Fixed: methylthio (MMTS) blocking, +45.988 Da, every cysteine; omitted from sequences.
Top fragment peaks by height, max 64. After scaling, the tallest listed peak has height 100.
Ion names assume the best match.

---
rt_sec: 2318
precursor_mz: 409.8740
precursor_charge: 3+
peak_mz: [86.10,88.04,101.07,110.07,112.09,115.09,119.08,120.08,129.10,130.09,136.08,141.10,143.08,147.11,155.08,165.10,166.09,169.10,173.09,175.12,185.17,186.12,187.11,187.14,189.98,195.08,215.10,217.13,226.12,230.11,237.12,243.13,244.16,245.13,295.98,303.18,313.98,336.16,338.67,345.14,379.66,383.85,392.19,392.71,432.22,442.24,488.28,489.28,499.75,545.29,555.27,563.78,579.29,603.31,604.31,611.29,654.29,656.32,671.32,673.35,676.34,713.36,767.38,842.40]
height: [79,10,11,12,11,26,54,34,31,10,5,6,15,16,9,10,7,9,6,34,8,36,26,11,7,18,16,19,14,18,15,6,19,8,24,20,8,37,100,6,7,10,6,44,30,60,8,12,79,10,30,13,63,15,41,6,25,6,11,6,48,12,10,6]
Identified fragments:
| m/z | ion |
|---|---|
| 175.12 | y1 |
| 243.13 | y4(2+) |
| 671.32 | y6 |
| 336.16 | y6(2+) |
| 392.71 | y7(2+) |
| 442.24 | y8(2+) |
| 499.75 | y9(2+) |
| 563.78 | y10(2+) |
| 230.11 | b2 |
| 345.14 | b3 |
| 654.29 | y6-17 |
| 767.38 | y7-17 |
| 555.27 | y10-17(2+) |
| 86.10 | immonium L/I |
| 88.04 | immonium D |
| 101.07 | immonium Q |
| 112.09 | immonium R-17 |
Match: TQDVLGEN[-17.0265]GRR (likely, 70%)
Neutral mass: 1226.600 Da

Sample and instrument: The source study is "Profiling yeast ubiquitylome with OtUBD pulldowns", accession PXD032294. Taxonomy: Saccharomyces cerevisiae. Sample details: material: whole cell lysate, affinity pulldown eluate; medium: YPD; time: mid-exponential phase. Protease: trypsin. Mass spectrometer used: Q Exactive.